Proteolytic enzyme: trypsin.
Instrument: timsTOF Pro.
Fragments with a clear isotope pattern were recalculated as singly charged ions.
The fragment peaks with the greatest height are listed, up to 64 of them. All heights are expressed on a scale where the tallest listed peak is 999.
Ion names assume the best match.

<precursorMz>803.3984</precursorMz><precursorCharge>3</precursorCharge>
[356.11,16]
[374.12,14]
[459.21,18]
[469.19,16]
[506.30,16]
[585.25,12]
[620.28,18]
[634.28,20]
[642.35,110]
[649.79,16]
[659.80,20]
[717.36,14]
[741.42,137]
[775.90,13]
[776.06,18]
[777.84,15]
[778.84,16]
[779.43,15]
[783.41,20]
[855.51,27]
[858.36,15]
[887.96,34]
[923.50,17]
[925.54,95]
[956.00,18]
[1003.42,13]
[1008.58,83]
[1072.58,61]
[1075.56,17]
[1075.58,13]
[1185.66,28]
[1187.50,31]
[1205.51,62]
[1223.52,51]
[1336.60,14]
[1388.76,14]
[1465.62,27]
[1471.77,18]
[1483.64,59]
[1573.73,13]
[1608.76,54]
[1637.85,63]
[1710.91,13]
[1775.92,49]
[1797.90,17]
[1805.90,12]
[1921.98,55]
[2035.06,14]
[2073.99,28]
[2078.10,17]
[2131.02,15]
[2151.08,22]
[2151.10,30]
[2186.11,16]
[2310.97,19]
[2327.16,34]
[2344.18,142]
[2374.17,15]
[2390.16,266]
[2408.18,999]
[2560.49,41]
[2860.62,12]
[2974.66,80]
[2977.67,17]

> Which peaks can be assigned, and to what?
642.35 [y_6], 741.42 [y_7], 925.54 [y_9], 1072.58 [y_10], 1185.66 [y_11], 1637.85 [y_15], 887.96 [y_16++], 1921.98 [y_17], 2035.06 [y_18], 1075.56 [y_19++], 717.36 [y_19+++], 374.12 [b_3], 858.36 [b_7], 1223.52 [b_10], 1336.60 [b_11], 1483.64 [b_12], 777.84 [b_13++], 2073.99 [b_18], 1008.58 [y_10-CH4SO], 1710.91 [y_16-CH4SO], 356.11 [b_3-H2O], 469.19 [b_4-H2O], 1003.42 [b_8-H2O], 1205.51 [b_10-H2O], 659.80 [b_11-H2O++], 1465.62 [b_12-H2O], 2408.18 [prec]

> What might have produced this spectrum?
EEDLFHSYTTIM[Oxidation]ALVHLGTSK (confident)